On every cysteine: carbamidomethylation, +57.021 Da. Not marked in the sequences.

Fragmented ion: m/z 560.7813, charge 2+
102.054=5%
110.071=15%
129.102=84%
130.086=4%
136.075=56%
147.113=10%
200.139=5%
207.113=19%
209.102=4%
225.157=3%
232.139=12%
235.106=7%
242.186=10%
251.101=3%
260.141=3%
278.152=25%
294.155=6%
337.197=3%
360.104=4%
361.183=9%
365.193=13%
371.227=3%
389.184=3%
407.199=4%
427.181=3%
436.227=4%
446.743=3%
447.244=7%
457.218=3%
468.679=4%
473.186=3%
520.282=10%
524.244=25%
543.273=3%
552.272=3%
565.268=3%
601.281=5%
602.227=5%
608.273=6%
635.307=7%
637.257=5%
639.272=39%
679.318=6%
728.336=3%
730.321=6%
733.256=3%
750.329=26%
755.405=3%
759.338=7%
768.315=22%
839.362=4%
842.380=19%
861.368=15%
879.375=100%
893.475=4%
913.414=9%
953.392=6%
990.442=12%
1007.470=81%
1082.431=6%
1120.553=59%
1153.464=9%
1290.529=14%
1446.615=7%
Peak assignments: 147.113 is y1+ +K; 278.152 is y2+ +M; 407.199 is y3+ +E; 520.282 is y4+ +I; 635.307 is y5+ +D; 750.329 is y6+ +D; 879.375 is y7+ +E; 1007.470 is y8+ +K; 242.186 is b2+ +IK; 371.227 is b3+ +E; 601.281 is b5+ +DD; 129.102 is y1-H2O+; 130.086 is y1-NH3+; 260.141 is y2-H2O+; 389.184 is y3-H2O+; 861.368 is y7-H2O+; 990.442 is y8-NH3+; 225.157 is b2-NH3+; 552.272 is precursor-NH3++; 1120.553 is precursor+; 360.104 is EDD internal; 473.186 is EDDI internal; 102.054 is imm E
Best candidate: IKEDDIEMK (high)
Formula: C47H81N11O18S
Monoisotopic mass: 1119.5482 Da
Precursor error: -0.1 ppm
Matched intensity: 55%
Backbone bonds with an ion: 8 of 8
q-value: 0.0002
Observed mass: 1119.548 Da
Order not fixed by the main ion series: none
Likely interfering peptide: YAGVHAENAEDYEGR (3+), giving 232.139 is y2+; 235.106 is b2+; 361.183 is y3+; 524.244 is y4+; 639.272 is y5+; 728.336 is b7+; 768.315 is y6+; 842.380 is b8+; 913.414 is b9+; 953.392 is y8+; 1082.431 is y9+; 1290.529 is y11+; 1446.615 is y13+

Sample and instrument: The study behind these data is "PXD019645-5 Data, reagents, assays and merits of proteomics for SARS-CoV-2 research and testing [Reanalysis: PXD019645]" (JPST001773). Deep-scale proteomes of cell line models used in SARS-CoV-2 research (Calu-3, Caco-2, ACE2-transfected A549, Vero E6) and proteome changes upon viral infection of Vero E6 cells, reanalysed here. enzyme=trypsin. For these measurements the instrument was Orbitrap Fusion Lumos.